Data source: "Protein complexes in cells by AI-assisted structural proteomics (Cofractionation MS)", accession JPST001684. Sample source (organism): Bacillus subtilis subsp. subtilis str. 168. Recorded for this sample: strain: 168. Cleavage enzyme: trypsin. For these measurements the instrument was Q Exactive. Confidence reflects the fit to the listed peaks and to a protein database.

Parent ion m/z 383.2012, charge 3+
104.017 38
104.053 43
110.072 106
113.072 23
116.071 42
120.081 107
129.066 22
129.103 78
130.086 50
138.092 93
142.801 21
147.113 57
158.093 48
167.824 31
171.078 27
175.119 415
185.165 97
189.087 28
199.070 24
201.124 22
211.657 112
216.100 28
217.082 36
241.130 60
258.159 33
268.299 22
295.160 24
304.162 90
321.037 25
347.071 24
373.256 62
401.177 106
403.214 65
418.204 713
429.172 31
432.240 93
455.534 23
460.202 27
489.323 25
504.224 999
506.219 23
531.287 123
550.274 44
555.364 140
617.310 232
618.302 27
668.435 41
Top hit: TRMDLLNER (confidence 0.99)
Calculated mass: 1146.5815 Da; Explained intensity: 62%; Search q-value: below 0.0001; Source protein: Probable NADH-dependent flavin oxidoreductase YqiG (yqiG, P54524); Taxon: Bacillus subtilis; Order not fixed by the main ion series: T1-R2, M3-D4
Ions assigned: Imm-M at 104.05; y1-NH3 at 158.09; y1 at 175.12; b2-NH3 at 241.13; b2 at 258.16; y2 at 304.16; y3-NH3 at 401.18; y3 at 418.20; b4 at 504.22; y4 at 531.29; b5 at 617.31